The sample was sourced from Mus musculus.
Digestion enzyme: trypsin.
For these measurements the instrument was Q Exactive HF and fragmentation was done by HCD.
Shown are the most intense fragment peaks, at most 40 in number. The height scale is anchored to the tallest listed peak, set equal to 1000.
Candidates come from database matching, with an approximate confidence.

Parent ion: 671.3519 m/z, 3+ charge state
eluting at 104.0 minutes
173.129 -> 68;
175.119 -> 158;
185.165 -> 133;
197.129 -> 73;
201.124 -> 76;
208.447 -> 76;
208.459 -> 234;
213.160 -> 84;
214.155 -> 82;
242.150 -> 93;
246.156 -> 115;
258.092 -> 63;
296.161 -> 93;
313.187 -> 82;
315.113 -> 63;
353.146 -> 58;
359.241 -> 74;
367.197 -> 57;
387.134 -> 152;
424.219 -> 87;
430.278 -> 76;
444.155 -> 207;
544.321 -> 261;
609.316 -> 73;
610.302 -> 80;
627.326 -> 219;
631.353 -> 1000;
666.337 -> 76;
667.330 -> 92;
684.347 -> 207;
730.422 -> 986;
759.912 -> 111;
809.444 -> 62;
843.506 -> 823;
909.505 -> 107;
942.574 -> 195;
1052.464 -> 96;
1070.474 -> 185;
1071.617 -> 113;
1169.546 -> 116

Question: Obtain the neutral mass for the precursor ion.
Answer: The m/z less the proton mass (1.00728), all multiplied by 3, is 2011.034 Da.

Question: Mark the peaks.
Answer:
175.12,y1
185.17,VL-28 internal
213.16,VL internal
214.16,a2
242.15,b2
246.16,y2
258.09,PC[+57.0215] internal
296.16,b3-17
313.19,b3
315.11,GPC[+57.0215] internal
359.24,y3
367.20,b4-17
387.13,PC[+57.0215]E internal
424.22,b5-17
430.28,y4
444.16,GPC[+57.0215]E internal
544.32,y5
609.32,b6-18
610.30,b6-17
627.33,b6
631.35,y6
666.34,b7-18
684.35,b7
730.42,y7
843.51,y8
942.57,y9
1052.46,b10-18
1070.47,b10
1071.62,y10
1169.55,b11

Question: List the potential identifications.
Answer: QLAAGWGPC[+57.0215]EVLVSNALAR
Posterior probability: 99%